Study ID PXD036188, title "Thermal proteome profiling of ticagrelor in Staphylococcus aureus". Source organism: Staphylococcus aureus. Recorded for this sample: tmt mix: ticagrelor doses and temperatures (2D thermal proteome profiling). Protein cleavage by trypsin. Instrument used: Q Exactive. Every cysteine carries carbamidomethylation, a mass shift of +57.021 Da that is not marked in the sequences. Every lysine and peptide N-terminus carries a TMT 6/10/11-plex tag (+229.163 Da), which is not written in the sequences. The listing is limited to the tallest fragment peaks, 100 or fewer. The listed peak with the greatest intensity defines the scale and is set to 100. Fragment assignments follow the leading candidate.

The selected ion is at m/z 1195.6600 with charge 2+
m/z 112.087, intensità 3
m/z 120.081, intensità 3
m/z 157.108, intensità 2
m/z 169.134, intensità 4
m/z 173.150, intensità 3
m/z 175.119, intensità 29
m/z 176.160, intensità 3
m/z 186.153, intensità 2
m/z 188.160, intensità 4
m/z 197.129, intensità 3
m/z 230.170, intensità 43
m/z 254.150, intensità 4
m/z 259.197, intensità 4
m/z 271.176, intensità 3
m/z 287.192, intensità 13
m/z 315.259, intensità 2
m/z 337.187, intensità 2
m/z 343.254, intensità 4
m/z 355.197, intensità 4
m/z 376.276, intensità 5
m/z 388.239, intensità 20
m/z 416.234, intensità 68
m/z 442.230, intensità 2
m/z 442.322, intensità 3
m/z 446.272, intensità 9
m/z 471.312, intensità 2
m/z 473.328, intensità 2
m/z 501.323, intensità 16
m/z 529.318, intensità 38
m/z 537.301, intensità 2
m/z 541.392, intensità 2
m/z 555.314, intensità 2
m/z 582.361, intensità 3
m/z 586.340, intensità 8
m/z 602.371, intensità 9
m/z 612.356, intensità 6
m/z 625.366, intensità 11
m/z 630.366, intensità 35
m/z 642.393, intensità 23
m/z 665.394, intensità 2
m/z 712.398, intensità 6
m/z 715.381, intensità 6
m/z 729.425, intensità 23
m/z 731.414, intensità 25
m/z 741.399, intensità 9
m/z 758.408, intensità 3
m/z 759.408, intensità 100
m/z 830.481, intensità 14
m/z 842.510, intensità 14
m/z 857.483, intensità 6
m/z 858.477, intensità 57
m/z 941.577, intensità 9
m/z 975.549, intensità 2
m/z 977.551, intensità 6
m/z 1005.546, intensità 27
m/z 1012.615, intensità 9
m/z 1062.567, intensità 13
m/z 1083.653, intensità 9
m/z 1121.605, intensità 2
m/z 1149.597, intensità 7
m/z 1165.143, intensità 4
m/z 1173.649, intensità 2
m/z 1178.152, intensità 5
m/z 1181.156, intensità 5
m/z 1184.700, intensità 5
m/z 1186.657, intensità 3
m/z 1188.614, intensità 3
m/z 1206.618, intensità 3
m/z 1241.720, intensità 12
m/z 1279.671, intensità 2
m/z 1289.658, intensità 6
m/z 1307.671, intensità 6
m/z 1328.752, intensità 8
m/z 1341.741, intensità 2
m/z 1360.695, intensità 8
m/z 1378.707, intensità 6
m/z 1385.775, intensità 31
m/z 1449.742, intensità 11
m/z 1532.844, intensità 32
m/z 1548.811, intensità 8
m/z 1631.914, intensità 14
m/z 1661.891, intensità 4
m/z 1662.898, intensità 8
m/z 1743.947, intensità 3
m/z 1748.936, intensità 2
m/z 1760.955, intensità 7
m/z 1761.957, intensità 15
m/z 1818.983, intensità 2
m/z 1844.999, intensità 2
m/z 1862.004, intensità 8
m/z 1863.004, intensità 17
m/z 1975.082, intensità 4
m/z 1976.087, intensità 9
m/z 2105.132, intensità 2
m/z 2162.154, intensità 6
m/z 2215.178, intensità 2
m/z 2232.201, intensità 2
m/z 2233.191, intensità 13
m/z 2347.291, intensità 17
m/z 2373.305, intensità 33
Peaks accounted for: b5 at 759.408, b2 at 416.234, b6 at 858.477, whole tag at 230.170, b3 at 529.318, b4 at 630.366, y16 at 1532.844, y15 at 1385.775, y1 at 175.119, b7 at 1005.546, a5 at 731.414, y7 at 729.425, y6 at 642.393, a2 at 388.239, y19 iso1 at 1863.004, a3 at 501.323, y17 at 1631.914, y8 at 842.510, a6 at 830.481, b8 at 1062.567, b1 at 287.192, y13 at 1241.720, y6-NH3 at 625.366, b13 at 1449.742, a4 at 602.371, y9 at 941.577, y4 at 446.272, y11 at 1083.653, y10 at 1012.615, b5-H2O at 741.399, y14 at 1328.752, b12-H2O at 1360.695, y19 at 1862.004, b14 at 1548.811, y18 at 1760.955, b9 at 1149.597, b4-H2O at 612.356, b11-H2O at 1289.658, b12 at 1378.707, b11 at 1307.671, y7-NH3 at 712.398, a7 at 977.551, y12 at 1184.700, a1 at 259.197, internal-PVG at 254.150, y20 at 1975.082, b15 at 1661.891, internal-PVGT at 355.197, internal-PV-CO at 169.134, imm F at 120.081, internal-PV at 197.129, b10-H2O at 1188.614, prec-H2O++ at 1186.657, imm R-NH3 at 112.087, y2-NH3 at 271.176, b10 at 1206.618, y16-NH3++ at 758.408, a9 at 1121.605, b16 at 1748.936, a11 at 1279.671, y1-H2O at 157.108
ID: GELTEVFGSGTAAVISPVGTLR
ID confidence: confident
Modified residues: only the fixed ones; Formula: C103[13C]4H177N26[15N]O34; Calculated monoisotopic mass: 2389.3056 Da; Precursor mass error: -0.1 ppm; Share of listed intensity explained: 82%; From protein: Probable branched-chain-amino-acid aminotransferase (ilvE, P63512); Protein's organism: Staphylococcus aureus; Order not fixed by the main ion series: P17-V18, G19-L21